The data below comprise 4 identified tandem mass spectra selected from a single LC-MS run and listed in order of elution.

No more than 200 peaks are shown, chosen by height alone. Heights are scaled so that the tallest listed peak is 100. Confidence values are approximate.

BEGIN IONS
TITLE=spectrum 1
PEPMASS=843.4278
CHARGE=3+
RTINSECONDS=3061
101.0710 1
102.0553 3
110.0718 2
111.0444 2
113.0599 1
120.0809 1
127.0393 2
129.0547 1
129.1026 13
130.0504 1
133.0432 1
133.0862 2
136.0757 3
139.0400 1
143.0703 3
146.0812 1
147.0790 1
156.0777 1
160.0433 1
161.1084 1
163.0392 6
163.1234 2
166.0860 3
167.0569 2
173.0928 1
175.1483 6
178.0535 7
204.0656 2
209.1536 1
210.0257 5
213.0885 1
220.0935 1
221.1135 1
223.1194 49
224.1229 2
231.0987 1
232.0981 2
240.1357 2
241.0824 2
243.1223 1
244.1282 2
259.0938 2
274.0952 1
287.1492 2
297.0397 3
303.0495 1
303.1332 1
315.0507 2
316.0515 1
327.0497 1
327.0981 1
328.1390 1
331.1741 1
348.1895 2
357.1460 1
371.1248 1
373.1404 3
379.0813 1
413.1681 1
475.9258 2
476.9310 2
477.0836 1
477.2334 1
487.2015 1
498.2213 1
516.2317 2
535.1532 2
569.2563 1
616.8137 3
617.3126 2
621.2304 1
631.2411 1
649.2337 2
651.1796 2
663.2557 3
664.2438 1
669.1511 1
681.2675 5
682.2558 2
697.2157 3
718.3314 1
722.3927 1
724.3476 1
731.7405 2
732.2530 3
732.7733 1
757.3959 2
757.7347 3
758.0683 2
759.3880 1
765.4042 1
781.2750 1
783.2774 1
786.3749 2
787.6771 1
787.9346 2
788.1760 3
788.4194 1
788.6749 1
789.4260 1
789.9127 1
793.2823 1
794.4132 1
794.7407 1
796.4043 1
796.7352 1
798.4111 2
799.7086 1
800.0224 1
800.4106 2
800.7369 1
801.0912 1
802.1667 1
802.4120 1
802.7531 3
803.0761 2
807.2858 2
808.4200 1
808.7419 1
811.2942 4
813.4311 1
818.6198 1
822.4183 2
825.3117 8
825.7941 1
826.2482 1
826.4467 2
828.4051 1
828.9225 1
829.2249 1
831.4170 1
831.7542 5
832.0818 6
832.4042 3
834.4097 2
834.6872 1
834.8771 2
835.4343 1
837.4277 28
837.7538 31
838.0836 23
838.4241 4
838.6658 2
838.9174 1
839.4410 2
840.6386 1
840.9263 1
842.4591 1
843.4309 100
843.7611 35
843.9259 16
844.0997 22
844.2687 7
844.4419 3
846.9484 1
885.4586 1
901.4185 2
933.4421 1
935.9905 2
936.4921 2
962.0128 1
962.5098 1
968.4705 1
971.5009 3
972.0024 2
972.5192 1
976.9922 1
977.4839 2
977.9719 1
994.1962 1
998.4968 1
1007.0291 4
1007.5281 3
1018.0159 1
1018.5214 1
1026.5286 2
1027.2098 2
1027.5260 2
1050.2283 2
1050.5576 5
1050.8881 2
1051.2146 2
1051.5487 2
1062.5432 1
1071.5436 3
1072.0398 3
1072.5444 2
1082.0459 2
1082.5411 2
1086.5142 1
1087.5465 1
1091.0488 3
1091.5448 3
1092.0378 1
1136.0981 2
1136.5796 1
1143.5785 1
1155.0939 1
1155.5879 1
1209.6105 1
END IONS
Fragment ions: 220.09 -> y2 +NS; 348.19 -> y3 +K; 477.23 -> y4 +E; 933.44 -> y8; 1143.58 -> y10 +PL; 828.92 -> y14^2; 885.46 -> y15^2 +L; 935.99 -> y16^2 +T; 971.50 -> y17^2 +A; 1007.03 -> y18^2 +A; 1071.54 -> y19^2 +E; 757.40 -> y20^3 +K; 800.41 -> y21^3 +E; 259.09 -> b2 +EE; 516.23 -> b4 +KE; 798.41 -> b14^2; 846.95 -> b15^2 +P; 976.99 -> b17^2 +ME; 1026.53 -> b18^2 +V; 1091.05 -> b19^2 +E; 1155.09 -> b20^2 +K; 166.09 -> y3-17^2; 998.50 -> y18-17^2; 1062.54 -> y19-18^2; 241.08 -> b2-18; 498.22 -> b4-18; 569.26 -> b5-18; 789.91 -> b14-17^2; 968.47 -> b17-17^2; 1018.02 -> b18-17^2; 1082.05 -> b19-18^2; 102.06 -> a1; 231.10 -> a2; 837.43 -> p-18^3; 843.43 -> p^3; 244.13 -> int(AAT); 757.73 -> y20^3 iso1; 758.07 -> y20^3 iso2; 843.76 -> p^3 iso1; 844.10 -> p^3 iso2; 844.44 -> p^3 iso3; 936.49 -> y16^2 iso1; 972.00 -> y17^2 iso1; 1007.53 -> y18^2 iso1; 1018.52 -> b18-17^2 iso1; 1072.04 -> y19^2 iso1; 1072.54 -> y19^2 iso2; 1082.54 -> b19-18^2 iso1; 1091.54 -> b19^2 iso1; 1092.04 -> b19^2 iso2; 1155.59 -> b20^2 iso1
Rank 1: EEKEAATLEVERPLPMEVEKNS (prob. 0.90)

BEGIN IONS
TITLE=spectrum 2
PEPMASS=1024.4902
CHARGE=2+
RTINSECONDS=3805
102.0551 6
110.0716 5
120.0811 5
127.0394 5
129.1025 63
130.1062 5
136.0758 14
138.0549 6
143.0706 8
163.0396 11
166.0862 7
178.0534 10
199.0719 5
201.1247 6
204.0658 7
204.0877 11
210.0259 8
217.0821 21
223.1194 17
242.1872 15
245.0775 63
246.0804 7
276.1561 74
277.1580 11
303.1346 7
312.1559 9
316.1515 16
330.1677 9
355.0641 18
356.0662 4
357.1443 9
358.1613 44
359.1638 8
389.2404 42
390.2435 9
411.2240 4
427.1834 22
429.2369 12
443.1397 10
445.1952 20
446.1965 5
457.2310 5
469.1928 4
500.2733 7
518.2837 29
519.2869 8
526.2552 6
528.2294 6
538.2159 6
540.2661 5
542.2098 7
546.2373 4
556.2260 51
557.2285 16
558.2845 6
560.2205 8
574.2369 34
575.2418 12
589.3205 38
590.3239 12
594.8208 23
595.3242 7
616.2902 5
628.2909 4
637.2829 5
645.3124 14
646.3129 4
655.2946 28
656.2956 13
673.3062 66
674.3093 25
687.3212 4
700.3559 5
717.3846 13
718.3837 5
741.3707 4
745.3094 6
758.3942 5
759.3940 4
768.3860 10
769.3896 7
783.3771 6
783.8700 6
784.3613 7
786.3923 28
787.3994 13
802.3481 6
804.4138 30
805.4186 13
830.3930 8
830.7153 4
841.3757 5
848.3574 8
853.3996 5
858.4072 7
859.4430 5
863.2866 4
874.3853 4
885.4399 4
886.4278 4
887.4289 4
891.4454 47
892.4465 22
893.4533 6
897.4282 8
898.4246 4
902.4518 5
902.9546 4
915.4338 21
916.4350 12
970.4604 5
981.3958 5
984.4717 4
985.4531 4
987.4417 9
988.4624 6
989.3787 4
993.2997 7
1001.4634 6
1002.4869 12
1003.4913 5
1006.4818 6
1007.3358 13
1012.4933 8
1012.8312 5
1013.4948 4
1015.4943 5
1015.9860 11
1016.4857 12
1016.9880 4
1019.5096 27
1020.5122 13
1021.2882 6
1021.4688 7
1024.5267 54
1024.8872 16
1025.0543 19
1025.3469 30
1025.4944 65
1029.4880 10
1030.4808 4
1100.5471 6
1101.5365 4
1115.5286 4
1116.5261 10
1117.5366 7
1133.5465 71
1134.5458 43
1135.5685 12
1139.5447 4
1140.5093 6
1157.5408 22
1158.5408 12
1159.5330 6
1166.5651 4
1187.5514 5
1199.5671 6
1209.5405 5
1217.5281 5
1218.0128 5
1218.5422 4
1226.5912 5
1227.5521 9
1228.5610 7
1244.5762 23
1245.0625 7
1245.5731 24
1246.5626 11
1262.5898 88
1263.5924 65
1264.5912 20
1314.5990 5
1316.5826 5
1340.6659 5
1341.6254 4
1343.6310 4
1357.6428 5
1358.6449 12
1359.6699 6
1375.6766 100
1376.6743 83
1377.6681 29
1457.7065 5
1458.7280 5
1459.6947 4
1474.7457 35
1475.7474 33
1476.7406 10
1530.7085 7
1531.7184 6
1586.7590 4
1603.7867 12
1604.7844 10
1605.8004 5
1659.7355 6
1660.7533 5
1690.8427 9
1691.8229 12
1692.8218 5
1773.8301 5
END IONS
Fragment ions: 276.16 -> y2 +KE; 389.24 -> y3 +L; 518.28 -> y4 +E; 589.32 -> y5 +A; 717.38 -> y6 +Q; 804.41 -> y7 +S; 891.45 -> y8 +S; 1019.51 -> y9 +Q; 1133.55 -> y10 +N; 1262.59 -> y11 +E; 1375.68 -> y12 +L; 1474.75 -> y13 +V; 1603.79 -> y14 +E; 902.45 -> y16^2 +LS; 245.08 -> b2 +DE; 358.16 -> b3 +L; 445.20 -> b4 +S; 574.24 -> b5 +E; 673.31 -> b6 +V; 786.39 -> b7 +L; 915.43 -> b8 +E; 1157.54 -> b10 +NQ; 1244.58 -> b11 +S; 1530.71 -> b14 +SQA; 1659.74 -> b15 +E; 500.27 -> y4-18; 700.36 -> y6-17; 1002.49 -> y9-17; 1115.53 -> y10-18; 1116.53 -> y10-17; 1245.57 -> y11-17; 1358.64 -> y12-17; 1457.71 -> y13-17; 1586.76 -> y14-17; 427.18 -> b4-18; 556.23 -> b5-18; 655.29 -> b6-18; 768.39 -> b7-18; 897.43 -> b8-18; 1140.51 -> b10-17; 1227.55 -> b11-17; 217.08 -> a2; 330.17 -> a3; 645.31 -> a6; 758.39 -> a7; 1015.49 -> p-18^2; 1015.99 -> p-17^2; 201.12 -> int(LS); 242.19 -> int(LK); 316.15 -> int(SEV); 429.24 -> int(LSEV); 102.06 -> imm E; 246.08 -> b2 iso1; 277.16 -> y2 iso1; 359.16 -> b3 iso1; 390.24 -> y3 iso1; 446.20 -> b4 iso1; 519.29 -> y4 iso1; 557.23 -> b5-18 iso1; 575.24 -> b5 iso1; 590.32 -> y5 iso1; 646.31 -> a6 iso1; 656.30 -> b6-18 iso1; 674.31 -> b6 iso1; 718.38 -> y6 iso1; 759.39 -> a7 iso1; 769.39 -> b7-18 iso1; 787.40 -> b7 iso1; 805.42 -> y7 iso1; 892.45 -> y8 iso1; 893.45 -> y8 iso2; 898.42 -> b8-18 iso1; 902.95 -> y16^2 iso1; 916.44 -> b8 iso1; 1003.49 -> y9-17 iso1; 1016.49 -> p-17^2 iso1; 1016.99 -> p-17^2 iso2; 1020.51 -> y9 iso1; 1117.54 -> y10-17 iso1; 1134.55 -> y10 iso1; 1158.54 -> b10 iso1; 1228.56 -> b11-17 iso1; 1263.59 -> y11 iso1; 1264.59 -> y11 iso2; 1376.67 -> y12 iso1; 1377.67 -> y12 iso2; 1475.75 -> y13 iso1; 1476.74 -> y13 iso2; 1531.72 -> b14 iso1; 1604.78 -> y14 iso1; 1605.80 -> y14 iso2
Rank 1: DELSEVLENQSSQAELKE (prob. 0.99)

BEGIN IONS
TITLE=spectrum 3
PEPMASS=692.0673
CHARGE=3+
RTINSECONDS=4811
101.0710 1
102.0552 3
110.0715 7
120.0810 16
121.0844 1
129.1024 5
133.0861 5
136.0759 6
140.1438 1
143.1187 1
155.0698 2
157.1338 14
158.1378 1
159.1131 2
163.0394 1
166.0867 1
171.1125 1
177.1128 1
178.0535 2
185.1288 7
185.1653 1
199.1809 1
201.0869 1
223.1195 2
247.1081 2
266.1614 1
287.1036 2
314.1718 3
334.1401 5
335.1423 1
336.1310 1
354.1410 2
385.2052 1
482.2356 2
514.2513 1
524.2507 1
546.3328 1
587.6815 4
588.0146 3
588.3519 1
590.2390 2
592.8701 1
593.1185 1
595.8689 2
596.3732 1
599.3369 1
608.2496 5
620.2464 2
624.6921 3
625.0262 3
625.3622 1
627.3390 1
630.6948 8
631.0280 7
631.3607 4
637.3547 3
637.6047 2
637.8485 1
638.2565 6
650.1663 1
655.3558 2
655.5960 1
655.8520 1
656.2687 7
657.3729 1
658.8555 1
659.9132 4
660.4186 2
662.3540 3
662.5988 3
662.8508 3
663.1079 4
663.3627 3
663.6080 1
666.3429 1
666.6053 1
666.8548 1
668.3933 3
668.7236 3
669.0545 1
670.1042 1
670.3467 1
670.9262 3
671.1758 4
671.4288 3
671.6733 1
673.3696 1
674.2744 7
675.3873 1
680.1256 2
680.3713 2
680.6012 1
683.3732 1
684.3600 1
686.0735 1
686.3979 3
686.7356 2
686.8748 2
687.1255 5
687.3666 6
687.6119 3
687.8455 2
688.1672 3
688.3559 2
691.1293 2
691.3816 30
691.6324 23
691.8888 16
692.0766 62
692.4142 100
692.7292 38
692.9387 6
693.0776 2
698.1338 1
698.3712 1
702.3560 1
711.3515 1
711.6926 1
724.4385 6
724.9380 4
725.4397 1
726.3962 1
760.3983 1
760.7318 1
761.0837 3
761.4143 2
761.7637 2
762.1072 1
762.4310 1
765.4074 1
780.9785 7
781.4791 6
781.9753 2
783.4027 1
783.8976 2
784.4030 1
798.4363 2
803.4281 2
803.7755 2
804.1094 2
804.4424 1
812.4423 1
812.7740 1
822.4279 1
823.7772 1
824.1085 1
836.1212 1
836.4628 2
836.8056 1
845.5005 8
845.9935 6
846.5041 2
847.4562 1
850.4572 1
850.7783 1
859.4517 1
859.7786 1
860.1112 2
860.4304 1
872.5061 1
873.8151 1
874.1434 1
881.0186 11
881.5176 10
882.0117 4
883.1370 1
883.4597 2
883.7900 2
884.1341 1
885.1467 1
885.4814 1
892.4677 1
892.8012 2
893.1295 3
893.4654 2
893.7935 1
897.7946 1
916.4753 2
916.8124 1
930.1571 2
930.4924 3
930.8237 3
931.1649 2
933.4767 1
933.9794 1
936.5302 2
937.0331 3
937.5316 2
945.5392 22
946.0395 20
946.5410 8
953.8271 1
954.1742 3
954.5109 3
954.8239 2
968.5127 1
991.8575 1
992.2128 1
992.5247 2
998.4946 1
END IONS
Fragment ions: 546.33 -> y9^2; 595.87 -> y10^2 +V; 659.91 -> y11^2 +K; 724.44 -> y12^2 +E; 780.98 -> y13^2 +L; 845.50 -> y14^2 +E; 881.02 -> y15^2 +A; 587.68 -> y15^3; 945.54 -> y16^2 +E; 630.69 -> y16^3; 668.39 -> y17^3 +I; 185.13 -> b2 +AI; 314.17 -> b3 +E; 385.21 -> b4 +A; 514.25 -> b5 +E; 627.34 -> b6 +L; 872.51 -> y15-17^2; 936.53 -> y16-18^2; 937.03 -> y16-17^2; 157.13 -> a2; 686.40 -> p-17^3; 101.07 -> imm Q; 102.06 -> imm E; 110.07 -> imm H; 158.14 -> a2 iso1; 588.01 -> y15^3 iso1; 588.35 -> y15^3 iso2; 596.37 -> y10^2 iso1; 631.03 -> y16^3 iso1; 631.36 -> y16^3 iso2; 660.42 -> y11^2 iso1; 668.72 -> y17^3 iso1; 669.05 -> y17^3 iso2; 686.74 -> p-17^3 iso1; 724.94 -> y12^2 iso1; 725.44 -> y12^2 iso2; 781.48 -> y13^2 iso1; 781.98 -> y13^2 iso2; 881.52 -> y15^2 iso1; 882.01 -> y15^2 iso2; 937.53 -> y16-17^2 iso1; 946.04 -> y16^2 iso1; 946.54 -> y16^2 iso2
Rank 1: AIEAELEKVAHQLQALRR-[Amidated] (prob. 0.90)

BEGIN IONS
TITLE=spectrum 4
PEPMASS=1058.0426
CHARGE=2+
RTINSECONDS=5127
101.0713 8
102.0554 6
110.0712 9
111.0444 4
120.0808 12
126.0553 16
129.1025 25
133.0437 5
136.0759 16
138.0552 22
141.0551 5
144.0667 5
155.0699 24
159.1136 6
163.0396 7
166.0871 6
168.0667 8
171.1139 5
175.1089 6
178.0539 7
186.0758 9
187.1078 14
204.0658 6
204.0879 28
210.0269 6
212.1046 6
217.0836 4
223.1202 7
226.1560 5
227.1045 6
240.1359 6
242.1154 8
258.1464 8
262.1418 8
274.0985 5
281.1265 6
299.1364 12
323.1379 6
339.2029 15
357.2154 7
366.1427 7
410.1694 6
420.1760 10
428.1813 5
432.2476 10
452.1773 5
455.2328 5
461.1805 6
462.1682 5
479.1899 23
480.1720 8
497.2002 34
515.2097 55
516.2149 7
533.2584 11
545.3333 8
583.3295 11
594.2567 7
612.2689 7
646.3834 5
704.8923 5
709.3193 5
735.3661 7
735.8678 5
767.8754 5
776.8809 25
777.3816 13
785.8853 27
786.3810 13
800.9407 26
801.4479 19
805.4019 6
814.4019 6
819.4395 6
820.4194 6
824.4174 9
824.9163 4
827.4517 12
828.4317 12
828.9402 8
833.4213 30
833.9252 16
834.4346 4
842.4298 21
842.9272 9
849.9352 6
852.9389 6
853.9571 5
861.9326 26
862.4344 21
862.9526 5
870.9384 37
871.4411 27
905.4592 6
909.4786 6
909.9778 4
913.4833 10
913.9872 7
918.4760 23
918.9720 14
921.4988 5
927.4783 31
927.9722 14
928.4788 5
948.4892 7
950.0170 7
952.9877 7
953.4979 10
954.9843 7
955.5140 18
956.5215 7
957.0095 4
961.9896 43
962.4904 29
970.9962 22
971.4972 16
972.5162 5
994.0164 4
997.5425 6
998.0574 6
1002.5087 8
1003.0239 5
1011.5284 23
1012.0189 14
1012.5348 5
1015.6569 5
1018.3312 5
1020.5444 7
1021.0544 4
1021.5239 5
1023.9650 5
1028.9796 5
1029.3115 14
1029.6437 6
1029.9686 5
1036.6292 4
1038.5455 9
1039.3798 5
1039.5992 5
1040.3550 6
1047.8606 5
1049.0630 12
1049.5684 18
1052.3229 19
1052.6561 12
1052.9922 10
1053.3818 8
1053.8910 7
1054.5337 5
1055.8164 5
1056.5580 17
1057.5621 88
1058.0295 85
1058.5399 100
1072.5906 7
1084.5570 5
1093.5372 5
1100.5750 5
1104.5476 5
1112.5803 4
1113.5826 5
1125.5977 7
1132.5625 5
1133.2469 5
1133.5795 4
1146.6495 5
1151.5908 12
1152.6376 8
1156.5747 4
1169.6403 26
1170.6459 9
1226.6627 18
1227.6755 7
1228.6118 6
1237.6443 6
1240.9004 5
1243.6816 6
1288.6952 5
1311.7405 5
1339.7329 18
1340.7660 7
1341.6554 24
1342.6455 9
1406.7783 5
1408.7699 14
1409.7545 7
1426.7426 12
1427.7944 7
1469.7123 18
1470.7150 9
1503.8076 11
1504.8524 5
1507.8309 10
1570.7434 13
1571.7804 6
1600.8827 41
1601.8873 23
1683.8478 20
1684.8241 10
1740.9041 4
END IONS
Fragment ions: 175.11 -> y2 +VG; 262.14 -> y3 +S; 432.25 -> y5 +GL; 545.33 -> y6 +I; 646.38 -> y7 +T; 1146.65 -> y11; 1406.78 -> y13 +PY; 1503.81 -> y14 +P; 1600.88 -> y15 +P; 800.94 -> y15^2; 921.50 -> y18^2 +PGS; 950.02 -> y19^2 +G; 217.08 -> b2 +SE; 428.18 -> b5 +GPG; 515.21 -> b6 +S; 612.27 -> b7 +P; 709.32 -> b8 +P; 1341.66 -> b13; 1469.71 -> b14 +Q; 735.37 -> b14^2; 1570.74 -> b15 +T; 785.89 -> b15^2; 1683.85 -> b16 +I; 842.43 -> b16^2; 870.94 -> b17^2 +G; 927.48 -> b18^2 +L; 971.00 -> b19^2 +S; 1020.54 -> b20^2 +V; 357.22 -> y4-18; 410.17 -> b5-18; 497.20 -> b6-18; 594.26 -> b7-18; 776.88 -> b15-18^2; 833.42 -> b16-18^2; 861.93 -> b17-18^2; 918.48 -> b18-18^2; 961.99 -> b19-18^2; 1011.53 -> b20-18^2; 159.11 -> int(SV-28); 171.11 -> int(IG); 187.11 -> int(SV); 212.10 -> int(GPG); 240.14 -> int(GLS-18); 242.12 -> int(PGS); 258.15 -> int(GLS); 299.14 -> int(GPGS); 455.23 -> int(PPPY); 583.33 -> int(PPPYK); 101.07 -> imm Q; 102.06 -> imm E; 136.08 -> imm Y; 516.21 -> b6 iso1; 735.87 -> b14^2 iso1; 777.38 -> b15-18^2 iso1; 786.38 -> b15^2 iso1; 801.45 -> y15^2 iso1; 833.93 -> b16-18^2 iso1; 842.93 -> b16^2 iso1; 862.43 -> b17-18^2 iso1; 871.44 -> b17^2 iso1; 918.97 -> b18-18^2 iso1; 927.97 -> b18^2 iso1; 928.48 -> b18^2 iso2; 962.49 -> b19-18^2 iso1; 971.50 -> b19^2 iso1; 1021.05 -> b20^2 iso1; 1470.72 -> b14 iso1; 1601.89 -> y15 iso1
Rank 1: SEGPGSPPPYKMIQTIGLSVG (prob. 0.99)

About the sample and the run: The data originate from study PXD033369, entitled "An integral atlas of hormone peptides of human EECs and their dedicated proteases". Species of origin: Homo sapiens. Human ileum-derived organoids with doxycycline-inducible NEUROG3 were differentiated into enteroendocrine cells to study prohormone processing. CRISPR-Cas9 knockouts of hormone-processing proteases (PCSK1, PCSK2, PCSK1/PCSK2, CPE, CPB1 and others) were compared with parental and wild-type sibling clones by peptidomics of intracellular lysates and stimulated secretomes, in technical triplicates. The sample: genotype: CPE knockout. These are peptides measured without any protease digest. The data come from Orbitrap Exploris 480.